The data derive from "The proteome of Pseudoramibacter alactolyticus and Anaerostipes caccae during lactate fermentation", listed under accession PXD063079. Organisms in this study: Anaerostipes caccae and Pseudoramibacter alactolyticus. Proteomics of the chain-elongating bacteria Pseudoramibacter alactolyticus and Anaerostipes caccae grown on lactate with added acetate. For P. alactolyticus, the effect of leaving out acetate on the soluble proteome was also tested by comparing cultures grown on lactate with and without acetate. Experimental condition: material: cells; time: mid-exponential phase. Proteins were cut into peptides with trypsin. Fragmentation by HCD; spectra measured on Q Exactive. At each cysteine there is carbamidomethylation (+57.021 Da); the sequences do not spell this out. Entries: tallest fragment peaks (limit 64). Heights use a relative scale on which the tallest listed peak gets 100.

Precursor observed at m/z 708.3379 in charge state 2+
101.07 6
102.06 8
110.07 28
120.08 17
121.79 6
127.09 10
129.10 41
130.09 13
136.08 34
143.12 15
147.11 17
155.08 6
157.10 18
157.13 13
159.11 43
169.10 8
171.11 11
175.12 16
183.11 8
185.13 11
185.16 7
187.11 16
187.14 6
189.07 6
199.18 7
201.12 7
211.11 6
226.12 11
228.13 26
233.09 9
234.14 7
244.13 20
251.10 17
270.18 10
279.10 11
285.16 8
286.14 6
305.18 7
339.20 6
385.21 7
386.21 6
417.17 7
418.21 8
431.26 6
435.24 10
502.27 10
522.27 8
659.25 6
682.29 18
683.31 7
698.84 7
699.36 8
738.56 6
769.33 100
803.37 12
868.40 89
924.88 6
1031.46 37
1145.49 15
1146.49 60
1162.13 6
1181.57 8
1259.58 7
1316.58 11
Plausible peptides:
1) VGLN[Deamidated]YVSCSPYR, 99%
Molecular formula: C62H94N16O20S
Monoisotopic mass: 1414.6551 Da
Mass error: +4.3 ppm
Intensity explained: 61%
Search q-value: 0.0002
Protein: Pyruvate, phosphate dikinase (ppdK, B0MAG9)
Position in protein: 847-858
Organism: Anaerostipes caccae
Residues whose order the peaks leave open: P10-Y11
Marked peaks:
175.12 y1
435.24 y3
522.27 y4
682.29 y5
769.33 y6
868.40 y7
1031.46 y8
1146.49 y9
1259.58 y10
1316.58 y11
157.10 b2
270.18 b3
385.21 b4
418.21 y3-NH3
129.10 a2
143.12 int. GL-CO
159.11 int. VS-CO
169.10 int. VS-H2O
171.11 int. GL
187.11 int. VS
251.10 int. N[Deamidated]Y-CO
279.10 int. N[Deamidated]Y
286.14 int. GLN[Deamidated]
136.08 immonium Y